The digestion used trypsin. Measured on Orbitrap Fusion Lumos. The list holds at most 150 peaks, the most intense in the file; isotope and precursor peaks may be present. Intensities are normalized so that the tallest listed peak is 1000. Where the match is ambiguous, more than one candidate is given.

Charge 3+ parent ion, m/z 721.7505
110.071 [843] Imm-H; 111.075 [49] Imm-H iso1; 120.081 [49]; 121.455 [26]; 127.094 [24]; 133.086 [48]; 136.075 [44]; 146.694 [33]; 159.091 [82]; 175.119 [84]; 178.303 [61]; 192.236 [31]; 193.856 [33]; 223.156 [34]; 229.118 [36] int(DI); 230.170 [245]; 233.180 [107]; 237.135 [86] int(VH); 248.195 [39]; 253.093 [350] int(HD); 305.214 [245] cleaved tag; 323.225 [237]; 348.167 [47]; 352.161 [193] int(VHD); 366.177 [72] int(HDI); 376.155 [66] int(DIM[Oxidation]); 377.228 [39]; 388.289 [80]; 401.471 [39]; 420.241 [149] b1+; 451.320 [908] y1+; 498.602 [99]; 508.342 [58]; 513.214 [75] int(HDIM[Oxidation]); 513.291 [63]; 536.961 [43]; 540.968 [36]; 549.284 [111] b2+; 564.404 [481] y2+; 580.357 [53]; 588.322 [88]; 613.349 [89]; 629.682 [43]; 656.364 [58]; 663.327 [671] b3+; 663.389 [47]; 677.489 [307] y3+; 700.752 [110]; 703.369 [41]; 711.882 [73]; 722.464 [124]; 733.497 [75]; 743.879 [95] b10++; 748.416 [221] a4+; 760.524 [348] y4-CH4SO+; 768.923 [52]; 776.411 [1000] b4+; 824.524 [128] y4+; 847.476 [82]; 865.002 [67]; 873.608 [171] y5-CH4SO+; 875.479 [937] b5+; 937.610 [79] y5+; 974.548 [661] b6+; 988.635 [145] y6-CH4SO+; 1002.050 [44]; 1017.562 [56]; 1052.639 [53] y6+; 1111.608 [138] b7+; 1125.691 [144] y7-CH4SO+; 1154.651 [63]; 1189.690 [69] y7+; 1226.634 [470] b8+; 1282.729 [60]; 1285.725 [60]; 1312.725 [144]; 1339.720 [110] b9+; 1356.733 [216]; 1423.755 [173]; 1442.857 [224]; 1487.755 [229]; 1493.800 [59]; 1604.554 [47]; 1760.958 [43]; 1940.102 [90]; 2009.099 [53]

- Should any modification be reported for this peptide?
  Modified: yes (a TMTpro tag on the N-terminus, oxidation on M10 and a TMTpro tag on K13).

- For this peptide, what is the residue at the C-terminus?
  Lysine, symbol K.

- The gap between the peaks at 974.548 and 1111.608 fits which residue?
  The spacing of 137.060 matches histidine (H), whose residue mass is 137.059.

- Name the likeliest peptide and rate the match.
  [TMTpro]-DENLVVHDIM[Oxidation]LLK[TMTpro] (99%)